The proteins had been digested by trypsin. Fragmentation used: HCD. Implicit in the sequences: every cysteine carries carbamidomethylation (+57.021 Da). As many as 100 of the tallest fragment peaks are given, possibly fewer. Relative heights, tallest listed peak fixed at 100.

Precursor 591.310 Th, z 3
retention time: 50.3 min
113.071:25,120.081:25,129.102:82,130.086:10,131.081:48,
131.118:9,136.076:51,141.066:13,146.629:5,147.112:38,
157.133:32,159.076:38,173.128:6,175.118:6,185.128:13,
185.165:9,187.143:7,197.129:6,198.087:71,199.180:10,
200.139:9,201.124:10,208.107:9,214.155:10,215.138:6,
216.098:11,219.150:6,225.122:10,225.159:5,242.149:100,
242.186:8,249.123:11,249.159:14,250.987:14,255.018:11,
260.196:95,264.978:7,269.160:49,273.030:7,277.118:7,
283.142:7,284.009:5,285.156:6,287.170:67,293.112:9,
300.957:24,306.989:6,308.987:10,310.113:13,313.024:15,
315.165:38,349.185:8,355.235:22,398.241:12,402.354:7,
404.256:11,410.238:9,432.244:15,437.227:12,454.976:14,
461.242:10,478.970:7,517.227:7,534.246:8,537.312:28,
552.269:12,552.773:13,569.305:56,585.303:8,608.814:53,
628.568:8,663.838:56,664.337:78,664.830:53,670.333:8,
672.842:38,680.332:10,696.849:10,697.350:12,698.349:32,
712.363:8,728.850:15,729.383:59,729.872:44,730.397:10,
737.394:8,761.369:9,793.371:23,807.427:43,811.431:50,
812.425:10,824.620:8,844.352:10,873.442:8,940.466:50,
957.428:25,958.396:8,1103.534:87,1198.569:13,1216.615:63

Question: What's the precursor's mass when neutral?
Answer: From (m/z − 1.00728) × 3 we get 1770.908 Da.

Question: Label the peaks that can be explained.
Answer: 147.112 = y1 | 260.196 = y2 | 432.244 = y4 | 569.305 = y5 | 285.156 = y5++ | 698.349 = y6 | 811.431 = y7 | 940.466 = y8 | 1103.534 = y9 | 552.269 = y9++ | 1216.615 = y10 | 608.814 = y10++ | 672.842 = y11++ | 729.383 = y12++ | 807.427 = y14++ | 159.076 = b2 | 216.098 = b3 | 315.165 = b4 | 129.102 = y1-H2O | 130.086 = y1-NH3 | 242.186 = y2-H2O | 680.332 = y6-H2O | 663.838 = y11-H2O++ | 664.337 = y11-NH3++ | 141.066 = b2-H2O | 198.087 = b3-H2O | 410.238 = b5-H2O | 131.081 = a2 | 287.170 = a4 | 585.303 = p-H2O+++ | 214.155 = int(IQ-CO) | 242.149 = int(IQ) | 293.112 = int(YE) | 310.113 = int(HGD) | 355.235 = int(IQL) | 398.241 = int(GVIQ) | 136.076 = imm. Y | 552.773 = y9++ isotope

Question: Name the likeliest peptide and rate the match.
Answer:
1. GTGVIQLYEIQ[+0.9840]HGDLK: 99%

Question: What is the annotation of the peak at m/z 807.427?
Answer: Peak m/z 807.427 -> y14++: the last 14 residues (GVIQLYEIQHGDLK), charge 2+.

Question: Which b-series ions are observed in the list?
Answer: b2, b3 and b4.